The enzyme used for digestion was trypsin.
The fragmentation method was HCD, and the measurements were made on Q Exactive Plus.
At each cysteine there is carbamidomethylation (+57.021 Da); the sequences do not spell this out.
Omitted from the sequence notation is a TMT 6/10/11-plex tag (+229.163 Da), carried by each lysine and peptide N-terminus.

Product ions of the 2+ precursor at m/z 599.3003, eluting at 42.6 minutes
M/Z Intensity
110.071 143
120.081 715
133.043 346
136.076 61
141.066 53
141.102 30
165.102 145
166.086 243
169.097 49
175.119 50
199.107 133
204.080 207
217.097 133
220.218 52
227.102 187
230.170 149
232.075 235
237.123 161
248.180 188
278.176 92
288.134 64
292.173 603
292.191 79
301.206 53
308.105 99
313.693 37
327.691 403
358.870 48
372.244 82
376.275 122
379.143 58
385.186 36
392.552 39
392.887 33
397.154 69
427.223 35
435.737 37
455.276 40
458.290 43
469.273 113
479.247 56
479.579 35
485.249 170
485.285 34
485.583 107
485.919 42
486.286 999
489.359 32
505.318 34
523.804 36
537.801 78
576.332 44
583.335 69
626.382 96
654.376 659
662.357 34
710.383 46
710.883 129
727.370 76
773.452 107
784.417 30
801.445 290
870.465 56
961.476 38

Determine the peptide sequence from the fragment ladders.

With m/z 599.3003 and charge 2+, the precursor has a neutral mass of 1196.586 Da.

y-ion ladder, read starting at the C-terminus, from H2O plus a proton (19.018):
y1 166.086: +147.068 = F
y2 237.123: +71.037 = A
y3 397.154: +160.031 = C(+57.02)
MH+ - last y ion: 800.44 = unidentified residues

We read the b series from the N-terminus, starting from a proton (1.007):
b1 301.206: +300.199 = A with the terminal +229.16
b2 372.244: +71.038 = A
b3 486.286: +114.042 = N
b4 583.335: +97.049 = P
b5 654.376: +71.041 = A
b6 801.445: +147.069 = F
b7 961.476: +160.031 = C(+57.02)
Last b -> MH+ - H2O (whole peptide): 218.11 = a gap that may be A + F (this step gives no order)

AANPAFCAF is the matched peptide, and its calculated mass is 1196.585 Da.

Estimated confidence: secure, 99%
Peak annotations:
120.081	imm. F
133.043	imm. C(cam)
166.086	y1
230.170	whole tag
237.123	y2
301.206	b1
372.244	b2
379.143	y3-H2O
397.154	y3
458.290	a3
486.286	b3
583.335	b4
626.382	a5
654.376	b5
773.452	a6
784.417	b6-NH3
801.445	b6
961.476	b7